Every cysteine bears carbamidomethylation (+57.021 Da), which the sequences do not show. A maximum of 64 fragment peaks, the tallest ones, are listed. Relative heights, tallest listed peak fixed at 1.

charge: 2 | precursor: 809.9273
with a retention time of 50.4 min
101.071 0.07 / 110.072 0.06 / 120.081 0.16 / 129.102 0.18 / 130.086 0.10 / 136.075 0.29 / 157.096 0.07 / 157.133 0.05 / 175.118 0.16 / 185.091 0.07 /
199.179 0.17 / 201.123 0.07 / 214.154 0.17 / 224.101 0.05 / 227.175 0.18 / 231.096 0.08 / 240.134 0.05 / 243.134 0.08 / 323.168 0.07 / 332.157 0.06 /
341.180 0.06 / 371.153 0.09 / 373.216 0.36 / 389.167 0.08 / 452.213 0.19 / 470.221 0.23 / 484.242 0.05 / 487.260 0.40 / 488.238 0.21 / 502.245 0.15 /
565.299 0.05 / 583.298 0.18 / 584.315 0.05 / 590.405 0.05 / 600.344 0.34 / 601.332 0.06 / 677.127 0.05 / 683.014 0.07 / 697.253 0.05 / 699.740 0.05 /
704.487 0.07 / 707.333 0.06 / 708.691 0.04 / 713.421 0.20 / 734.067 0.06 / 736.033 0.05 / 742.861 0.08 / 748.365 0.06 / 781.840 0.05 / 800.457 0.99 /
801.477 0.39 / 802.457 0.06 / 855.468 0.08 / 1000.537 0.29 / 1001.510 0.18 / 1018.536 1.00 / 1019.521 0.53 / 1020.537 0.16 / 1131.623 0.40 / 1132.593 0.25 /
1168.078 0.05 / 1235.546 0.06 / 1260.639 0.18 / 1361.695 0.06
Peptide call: VGTTEIW[Dioxidation]SIINPTR (high, 90%)
Modified residues: dioxidation on W7 | Theoretical neutral mass: 1617.8362 Da | Precursor error: +2.4 ppm | Intensity explained: 68% | Bond coverage: 11 of 13 | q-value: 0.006 | Neutral mass: 1617.840 Da | Residues the ladder does not order: V1-G2, P12-T13
Assignments: 129.102 is a2, 157.096 is b2, 175.118 is y1, 199.179 is II-CO internal, 201.123 is SI internal, 227.175 is II internal, 231.096 is TE internal, 240.134 is b3-H2O, 243.134 is EI internal, 332.157 is IW[Dioxidation] internal, 341.180 is b4-H2O, 373.216 is y3, 389.167 is GTTE internal, 470.221 is b5-H2O, 487.260 is y4, 488.238 is b5, 583.298 is b6-H2O, 600.344 is y5, 713.421 is y6, 800.457 is y7, 1000.537 is y8-H2O, 1001.510 is b9-H2O, 1018.536 is y8, 1019.521 is b9, 1131.623 is y9, 1132.593 is b10, 1260.639 is y10, 1361.695 is y11

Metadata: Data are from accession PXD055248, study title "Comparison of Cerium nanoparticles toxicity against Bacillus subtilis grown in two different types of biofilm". Origin (species): Bacillus subtilis. Sample conditions: strain: NCIB3610. Enzyme: trypsin. Mass spectrometer: Q Exactive.